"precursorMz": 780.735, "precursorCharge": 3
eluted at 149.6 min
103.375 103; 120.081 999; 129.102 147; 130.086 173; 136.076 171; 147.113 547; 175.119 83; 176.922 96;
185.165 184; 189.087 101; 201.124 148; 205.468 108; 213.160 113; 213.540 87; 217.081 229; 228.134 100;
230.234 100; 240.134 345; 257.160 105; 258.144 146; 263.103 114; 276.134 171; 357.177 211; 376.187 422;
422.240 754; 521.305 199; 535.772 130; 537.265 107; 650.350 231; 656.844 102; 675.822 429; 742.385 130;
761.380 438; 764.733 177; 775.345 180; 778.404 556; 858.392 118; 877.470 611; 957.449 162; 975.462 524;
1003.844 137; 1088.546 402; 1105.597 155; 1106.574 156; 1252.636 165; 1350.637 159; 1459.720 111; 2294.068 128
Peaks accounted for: 120.081 Imm-F | 422.240 y_3 | 877.470 y_7 | 778.404 y_6 | 147.113 y_1 | 975.462 b_9 | 761.380 y_6-NH3 | 675.822 b_12++ | 376.187 LFD internal | 1088.546 b_10 | 650.350 y_5 | 217.081 b_2 | 357.177 VQE internal | 521.305 y_4 | 185.165 VL-CO internal | 775.345 b_7 | 130.086 y_1-NH3 | 276.134 FQ internal | 1252.636 y_10 | 957.449 b_9-H2O | 1350.637 b_12 | 1105.597 y_9 | 201.124 VT internal | 129.102 y_1-H2O | 258.144 y_2-NH3 | 535.772 b_10-H2O++ | 858.392 b_8-H2O | 263.103 FD internal | 213.160 VL internal | 257.160 y_2-H2O | 189.087 a_2 | 228.134 VQ internal
Top candidate: TDSDEKVTVLFDLVQEVFQK
Confidence: 0.99
Modifications: none
Monoisotopic mass: 2339.1897 Da
Intensity explained: 81%
Bonds covered: 12 of 19
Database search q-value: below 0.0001
Source protein: Condensin-2 complex subunit G2 (Ncapg2, Q6DFV1)
Order taken from the database: T1-D2, S3-V7, T8-V9, F18-Q19

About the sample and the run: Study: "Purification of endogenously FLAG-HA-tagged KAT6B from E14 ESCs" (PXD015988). Sample source (organism): Mus musculus. The sample: strain: E14 embryonic stem cells; material: nuclear extract; genotype: endogenous N-terminal FLAG-HA-tagged Kat6b; treatment: FLAG affinity purification, bait KAT6B; extract: anti-FLAG pull-down eluate, in-gel trypsin digest. The protease used was trypsin. The mass spectrometer used was Orbitrap Fusion Lumos, with HCD as the fragmentation method.